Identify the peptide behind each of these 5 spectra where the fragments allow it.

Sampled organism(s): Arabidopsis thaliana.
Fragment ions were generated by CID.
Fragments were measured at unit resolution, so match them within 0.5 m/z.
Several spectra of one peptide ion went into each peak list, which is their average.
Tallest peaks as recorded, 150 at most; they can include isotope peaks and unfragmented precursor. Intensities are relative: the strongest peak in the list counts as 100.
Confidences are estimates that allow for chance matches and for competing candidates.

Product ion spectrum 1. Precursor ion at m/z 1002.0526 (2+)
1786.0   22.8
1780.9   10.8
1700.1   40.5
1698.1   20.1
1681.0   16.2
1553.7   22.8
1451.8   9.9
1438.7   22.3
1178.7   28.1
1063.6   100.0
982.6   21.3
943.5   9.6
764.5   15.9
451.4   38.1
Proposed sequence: (+304.21)-LFMEN(+0.98)GIEELAK(+304.21) - probable
Molecular formula: C76[13C]14H147N19[15N]2O27S | Source protein: Ferredoxin--nitrite reductase, chloroplastic (NIR1, Q39161)
Matched peaks:
- 451.4: y1
- 764.5: y4
- 1063.6: y7
- 1178.7: y8
- 1438.7: y10

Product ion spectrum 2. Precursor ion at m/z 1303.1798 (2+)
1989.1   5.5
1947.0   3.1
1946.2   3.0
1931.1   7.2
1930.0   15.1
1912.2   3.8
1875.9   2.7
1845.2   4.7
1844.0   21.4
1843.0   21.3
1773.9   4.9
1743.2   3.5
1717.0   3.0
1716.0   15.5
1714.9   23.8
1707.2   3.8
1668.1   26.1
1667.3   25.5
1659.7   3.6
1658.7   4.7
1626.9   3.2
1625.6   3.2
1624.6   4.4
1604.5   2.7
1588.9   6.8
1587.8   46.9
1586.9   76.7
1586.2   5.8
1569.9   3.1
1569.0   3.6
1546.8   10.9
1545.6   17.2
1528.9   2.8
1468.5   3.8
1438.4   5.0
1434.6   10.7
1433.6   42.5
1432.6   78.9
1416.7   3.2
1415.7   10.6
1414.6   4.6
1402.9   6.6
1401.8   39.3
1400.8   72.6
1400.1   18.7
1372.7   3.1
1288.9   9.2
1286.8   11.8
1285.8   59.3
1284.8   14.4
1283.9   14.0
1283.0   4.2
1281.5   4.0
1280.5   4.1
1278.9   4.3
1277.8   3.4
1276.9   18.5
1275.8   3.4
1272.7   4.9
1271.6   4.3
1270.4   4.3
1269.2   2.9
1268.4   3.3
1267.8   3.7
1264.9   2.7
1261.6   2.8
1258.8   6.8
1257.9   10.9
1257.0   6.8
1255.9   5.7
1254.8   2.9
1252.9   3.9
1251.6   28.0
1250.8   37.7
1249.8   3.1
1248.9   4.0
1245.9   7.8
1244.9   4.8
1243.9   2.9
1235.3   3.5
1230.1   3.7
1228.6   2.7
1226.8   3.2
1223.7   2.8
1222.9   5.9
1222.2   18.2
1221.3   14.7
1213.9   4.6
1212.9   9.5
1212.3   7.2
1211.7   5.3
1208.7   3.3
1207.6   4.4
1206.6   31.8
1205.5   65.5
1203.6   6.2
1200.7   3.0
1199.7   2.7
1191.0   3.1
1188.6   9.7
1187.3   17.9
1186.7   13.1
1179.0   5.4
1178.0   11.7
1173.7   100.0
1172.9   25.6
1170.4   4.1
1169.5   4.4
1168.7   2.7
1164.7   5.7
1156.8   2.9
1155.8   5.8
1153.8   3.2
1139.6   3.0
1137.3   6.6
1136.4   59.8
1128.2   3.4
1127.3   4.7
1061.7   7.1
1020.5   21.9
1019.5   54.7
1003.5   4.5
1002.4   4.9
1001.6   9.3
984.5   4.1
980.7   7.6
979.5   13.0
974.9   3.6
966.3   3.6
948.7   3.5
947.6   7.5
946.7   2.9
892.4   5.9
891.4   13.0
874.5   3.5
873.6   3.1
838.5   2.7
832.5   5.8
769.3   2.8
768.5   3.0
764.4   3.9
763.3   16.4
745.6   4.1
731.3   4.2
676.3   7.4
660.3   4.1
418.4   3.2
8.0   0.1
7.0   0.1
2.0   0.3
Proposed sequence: (+304.21)-LNQATDIINLWQQSGGNLTSQ - confident
Molecular formula: C105[13C]7H181N32[15N]O38 | Source protein: Small ribosomal subunit protein cS23z (At1g68590, Q9SX22)
Matched peaks:
- 676.3: y7
- 763.3: y8
- 891.4: y9
- 1019.5: y10
- 1205.5: y11
- 1432.6: y13
- 1545.6: y14
- 1773.9: y16
- 418.4: b1
- 660.3: b3
- 731.3: b4
- 832.5: b5
- 947.6: b6
- 1173.7: b8
- 1400.8: b10
- 1586.9: b11
- 1714.9: b12
- 1843.0: b13
- 1930.0: b14
- 1002.4: y10-NH3
- 1188.6: y11-NH3
- 1414.6: y13-H2O
- 1155.8: b8-H2O
- 764.4: y8 iso1
- 892.4: y9 iso1
- 948.7: b6 iso1
- 1020.5: y10 iso1
- 1156.8: b8-H2O iso1
- 1206.6: y11 iso1
- 1401.8: b10 iso1
- 1433.6: y13 iso1
- 1546.8: y14 iso1
- 1587.8: b11 iso1
- 1716.0: b12 iso1
- 1844.0: b13 iso1
- 1931.1: b14 iso1

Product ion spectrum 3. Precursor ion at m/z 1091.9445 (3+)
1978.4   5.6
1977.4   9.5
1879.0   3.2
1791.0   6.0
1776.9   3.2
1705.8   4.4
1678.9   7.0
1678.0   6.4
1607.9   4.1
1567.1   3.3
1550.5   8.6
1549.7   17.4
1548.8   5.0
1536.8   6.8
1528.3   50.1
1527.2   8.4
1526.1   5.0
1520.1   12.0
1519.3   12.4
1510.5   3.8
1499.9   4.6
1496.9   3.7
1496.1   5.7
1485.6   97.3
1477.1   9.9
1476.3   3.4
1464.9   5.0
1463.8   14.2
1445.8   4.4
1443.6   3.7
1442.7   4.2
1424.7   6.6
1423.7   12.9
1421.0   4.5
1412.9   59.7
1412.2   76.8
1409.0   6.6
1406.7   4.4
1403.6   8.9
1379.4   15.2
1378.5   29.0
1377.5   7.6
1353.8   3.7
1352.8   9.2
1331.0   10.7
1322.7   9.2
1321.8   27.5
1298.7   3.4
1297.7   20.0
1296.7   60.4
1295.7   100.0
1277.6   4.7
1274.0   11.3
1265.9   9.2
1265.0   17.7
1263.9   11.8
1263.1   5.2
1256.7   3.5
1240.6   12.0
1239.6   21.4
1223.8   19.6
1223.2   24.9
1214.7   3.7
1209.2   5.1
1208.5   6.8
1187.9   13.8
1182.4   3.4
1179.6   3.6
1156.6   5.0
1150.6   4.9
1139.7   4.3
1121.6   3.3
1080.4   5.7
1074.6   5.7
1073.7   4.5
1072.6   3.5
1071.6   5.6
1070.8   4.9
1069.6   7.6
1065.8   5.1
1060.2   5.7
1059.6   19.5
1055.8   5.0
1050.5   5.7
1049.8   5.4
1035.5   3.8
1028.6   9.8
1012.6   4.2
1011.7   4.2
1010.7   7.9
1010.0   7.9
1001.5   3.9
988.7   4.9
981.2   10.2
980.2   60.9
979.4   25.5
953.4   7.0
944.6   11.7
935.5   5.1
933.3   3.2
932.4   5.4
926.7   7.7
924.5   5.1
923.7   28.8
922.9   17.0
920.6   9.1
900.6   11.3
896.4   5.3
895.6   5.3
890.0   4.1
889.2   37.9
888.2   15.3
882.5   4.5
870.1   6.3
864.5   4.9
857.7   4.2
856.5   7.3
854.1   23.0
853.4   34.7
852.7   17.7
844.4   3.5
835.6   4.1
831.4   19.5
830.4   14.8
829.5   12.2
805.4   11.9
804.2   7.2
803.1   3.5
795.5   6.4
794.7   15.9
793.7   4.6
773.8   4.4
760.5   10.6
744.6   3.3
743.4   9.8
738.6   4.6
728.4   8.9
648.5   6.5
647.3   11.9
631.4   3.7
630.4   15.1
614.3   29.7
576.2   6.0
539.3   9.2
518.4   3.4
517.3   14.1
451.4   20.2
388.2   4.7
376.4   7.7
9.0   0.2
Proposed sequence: (+304.21)-AYPLADSQLSITILDLVQQATNYK(+304.21) - probable
Molecular formula: C134[13C]14H241N35[15N]2O45
Matched peaks:
- 451.4: y1
- 614.3: y2
- 728.4: y3
- 829.5: y4
- 900.6: y5
- 1028.6: y6
- 1156.6: y7
- 376.4: b1
- 539.3: b2
- 935.5: b6
- 1150.6: b8
- 1463.8: b11
- 1678.0: b13
- 1791.0: b14
- 1010.0: b16++
- 1059.6: b17++
- 1187.9: b19++
- 1223.2: b20++
- 1274.0: b21++
- 1331.0: b22++
- 1412.2: b23++
- 882.5: y5-H2O
- 1139.7: y7-NH3
- 1445.8: b11-H2O
- 830.4: b13-H2O++
- 944.6: b15-H2O++
- 1265.0: b21-H2O++
- 1321.8: b22-H2O++
- 1464.9: b11 iso1
- 1678.9: b13 iso1

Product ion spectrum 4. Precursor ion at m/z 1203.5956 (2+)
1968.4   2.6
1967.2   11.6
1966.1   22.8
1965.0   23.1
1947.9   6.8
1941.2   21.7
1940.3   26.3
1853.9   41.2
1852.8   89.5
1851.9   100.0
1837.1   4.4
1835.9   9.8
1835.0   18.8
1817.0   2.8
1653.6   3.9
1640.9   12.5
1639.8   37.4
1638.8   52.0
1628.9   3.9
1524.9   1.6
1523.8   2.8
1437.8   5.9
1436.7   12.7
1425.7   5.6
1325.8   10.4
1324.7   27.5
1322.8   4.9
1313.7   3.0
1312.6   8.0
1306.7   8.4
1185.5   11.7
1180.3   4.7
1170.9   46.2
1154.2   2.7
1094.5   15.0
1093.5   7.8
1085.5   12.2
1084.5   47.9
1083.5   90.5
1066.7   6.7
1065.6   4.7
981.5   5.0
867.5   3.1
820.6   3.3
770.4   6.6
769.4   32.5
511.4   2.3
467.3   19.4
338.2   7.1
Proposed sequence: (+304.21)-HLPQSNLNDISDVSDEYR - confident
Molecular formula: C95[13C]7H160N29[15N]O37 | Source protein: 1-aminocyclopropane-1-carboxylate oxidase 2 (ACO2, Q41931)
Matched peaks:
- 338.2: y2
- 467.3: y3
- 1083.5: y9
- 1312.6: y11
- 1425.7: y12
- 1851.9: y16
- 1965.0: y17
- 867.5: b5
- 981.5: b6
- 1094.5: b7
- 1436.7: b10
- 1523.8: b11
- 1638.8: b12
- 1065.6: y9-H2O
- 1947.9: y17-NH3
- 1306.7: b9-NH3
- 1066.7: a7
- 1084.5: y9 iso1
- 1313.7: y11 iso1
- 1437.8: b10 iso1
- 1524.9: b11 iso1
- 1639.8: b12 iso1
- 1852.8: y16 iso1
- 1966.1: y17 iso1

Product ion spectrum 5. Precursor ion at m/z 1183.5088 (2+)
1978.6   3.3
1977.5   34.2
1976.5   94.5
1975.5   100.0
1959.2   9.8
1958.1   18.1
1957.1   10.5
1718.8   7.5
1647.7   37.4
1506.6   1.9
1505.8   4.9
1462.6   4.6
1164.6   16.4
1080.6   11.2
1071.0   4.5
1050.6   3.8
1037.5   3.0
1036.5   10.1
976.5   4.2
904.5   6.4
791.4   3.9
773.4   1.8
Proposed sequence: (+304.21)-SPC(+57.02)APSEGGEDGGAAQAEGGSGN - possible
Matched peaks:
- 1462.6: y17
- 904.5: b6
- 1505.8: b13
- 1647.7: b15
- 773.4: y9-NH3
- 1506.6: b13 iso1